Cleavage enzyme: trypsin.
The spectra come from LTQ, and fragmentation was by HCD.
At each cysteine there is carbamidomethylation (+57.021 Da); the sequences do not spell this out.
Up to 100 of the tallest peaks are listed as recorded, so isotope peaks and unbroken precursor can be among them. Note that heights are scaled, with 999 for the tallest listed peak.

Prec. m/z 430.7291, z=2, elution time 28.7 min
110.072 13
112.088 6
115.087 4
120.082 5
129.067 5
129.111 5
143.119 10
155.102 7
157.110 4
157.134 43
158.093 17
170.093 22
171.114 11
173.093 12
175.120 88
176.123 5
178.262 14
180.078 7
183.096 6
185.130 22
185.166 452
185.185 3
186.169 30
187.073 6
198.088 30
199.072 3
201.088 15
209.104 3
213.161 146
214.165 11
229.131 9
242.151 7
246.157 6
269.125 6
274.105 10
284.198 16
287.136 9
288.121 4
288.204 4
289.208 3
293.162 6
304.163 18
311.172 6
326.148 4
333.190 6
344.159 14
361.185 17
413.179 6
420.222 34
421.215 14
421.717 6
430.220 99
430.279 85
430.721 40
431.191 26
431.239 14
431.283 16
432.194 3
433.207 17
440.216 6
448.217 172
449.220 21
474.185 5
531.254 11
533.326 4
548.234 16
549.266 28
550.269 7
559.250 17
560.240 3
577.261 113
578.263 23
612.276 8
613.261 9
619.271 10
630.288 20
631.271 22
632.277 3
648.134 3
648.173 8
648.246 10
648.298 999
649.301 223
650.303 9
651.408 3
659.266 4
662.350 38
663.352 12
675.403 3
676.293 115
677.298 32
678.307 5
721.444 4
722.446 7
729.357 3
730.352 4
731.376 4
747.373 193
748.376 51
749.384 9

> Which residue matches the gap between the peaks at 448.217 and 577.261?
Delta = 129.044; match: glutamate (E) (residue mass 129.043).

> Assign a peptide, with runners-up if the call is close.
* IVAESGER	0.99

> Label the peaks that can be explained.
112.088 immonium R-NH3, 143.119 int VA-CO, 157.110 y1-H2O, 158.093 y1-NH3, 171.114 int VA, 173.093 int AE-CO, 175.120 y1, 176.123 y1 isotope, 185.166 a2, 186.169 a2 isotope, 187.073 int GE, 201.088 int AE, 213.161 b2, 214.165 b2 isotope, 274.105 int ESG, 284.198 b3, 287.136 y2-NH3, 288.121 int AES, 304.163 y2, 344.159 y3-NH3, 361.185 y3, 448.217 y4, 449.220 y4 isotope, 559.250 y5-H2O, 577.261 y5, 578.263 y5 isotope, 630.288 y6-H2O, 631.271 y6-NH3, 632.277 y6-NH3 isotope, 648.298 y6, 649.301 y6 isotope, 650.303 y6 2nd isotope, 729.357 y7-H2O, 747.373 y7, 748.376 y7 isotope, 749.384 y7 2nd isotope
Probably co-isolated: LAGADEER, 2+, precursor 430.71. Ions: 185.130 b2, 242.151 b3, 433.207 y3, 548.234 y4, 619.271 y5, 676.293 y6